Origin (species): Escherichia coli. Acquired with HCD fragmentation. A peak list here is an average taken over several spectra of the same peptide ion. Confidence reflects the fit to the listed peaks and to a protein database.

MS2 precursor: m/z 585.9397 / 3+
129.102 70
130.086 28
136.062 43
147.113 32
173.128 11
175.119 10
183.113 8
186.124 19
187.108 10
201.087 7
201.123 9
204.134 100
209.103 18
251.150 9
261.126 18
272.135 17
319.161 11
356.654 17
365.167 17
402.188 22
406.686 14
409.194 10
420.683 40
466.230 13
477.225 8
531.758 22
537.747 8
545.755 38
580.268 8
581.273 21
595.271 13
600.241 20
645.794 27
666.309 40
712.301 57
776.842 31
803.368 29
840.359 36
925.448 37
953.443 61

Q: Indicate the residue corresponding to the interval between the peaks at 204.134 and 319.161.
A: The residue mass of aspartate (D) is 115.027, which matches the gap of 115.027.

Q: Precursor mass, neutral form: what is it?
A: In daltons, 1754.797, from (m/z − 1.00728) × 3.

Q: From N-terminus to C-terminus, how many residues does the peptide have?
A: Its length is 15 residues.

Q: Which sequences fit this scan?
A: RDHTSDQLHAEFDGK, 99%

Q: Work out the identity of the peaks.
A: y1 (147.11); y2 (204.13); y3 (319.16); y4 (466.23); y5 (595.27); y6 (666.31); y7 (803.37); y7^2+ (402.19); y10^2+ (580.27); b2 (272.14); b3 (409.19); b6 (712.30); b6^2+ (356.65); b7 (840.36); b7^2+ (420.68); b8 (953.44); b8^2+ (477.23); b9^2+ (545.76); b10^2+ (581.27); b11^2+ (645.79); b13^2+ (776.84); y1-H2O (129.10); y1-NH3 (130.09); y2-H2O (186.12); y2-NH3 (187.11); a8 (925.45); internal AE (201.09); internal HA (209.10); internal LH (251.15)

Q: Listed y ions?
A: y1, y2, y3, y4, y5, y6, y7 and y10.

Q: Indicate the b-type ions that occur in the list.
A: b2, b3, b6, b7, b8, b9, b10, b11 and b13.